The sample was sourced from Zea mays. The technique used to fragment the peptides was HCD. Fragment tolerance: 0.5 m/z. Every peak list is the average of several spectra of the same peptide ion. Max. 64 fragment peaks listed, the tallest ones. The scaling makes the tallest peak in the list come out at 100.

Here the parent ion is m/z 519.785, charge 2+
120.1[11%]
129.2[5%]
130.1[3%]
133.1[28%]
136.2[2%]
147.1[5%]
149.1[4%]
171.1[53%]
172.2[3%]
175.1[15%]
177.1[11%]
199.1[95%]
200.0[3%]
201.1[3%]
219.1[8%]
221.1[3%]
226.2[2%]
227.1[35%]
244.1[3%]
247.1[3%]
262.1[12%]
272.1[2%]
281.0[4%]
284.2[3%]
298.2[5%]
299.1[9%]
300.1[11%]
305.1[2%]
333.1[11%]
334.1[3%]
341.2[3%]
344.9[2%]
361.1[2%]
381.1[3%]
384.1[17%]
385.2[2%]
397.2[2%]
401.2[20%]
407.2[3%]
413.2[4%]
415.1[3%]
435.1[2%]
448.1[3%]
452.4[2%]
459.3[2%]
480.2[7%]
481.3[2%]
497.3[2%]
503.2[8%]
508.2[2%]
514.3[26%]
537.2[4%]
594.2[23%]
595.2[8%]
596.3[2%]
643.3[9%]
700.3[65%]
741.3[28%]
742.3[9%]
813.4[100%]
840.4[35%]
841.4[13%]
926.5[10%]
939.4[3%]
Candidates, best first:
  VVVFGGFADK (prob. 0.99)
Modifications: none
Formula: C50H75N11O13
Calculated monoisotopic mass: 1037.5546 Da
Share of listed intensity explained: 42%
Cleavages seen: 9 of 9
Stretches of unproven order: none
Fragment ions: y1 147.1; y2 262.1; y3 333.1; y4 480.2; y5 537.2; y6 594.2; y7 741.3; y8 840.4; y9 939.4; b2 199.1; b3 298.2; y2-H2O 244.1; a2 171.1; F immonium 120.1; y4+i 481.3; y6+i 595.2; y7+i 742.3; y8+i 841.4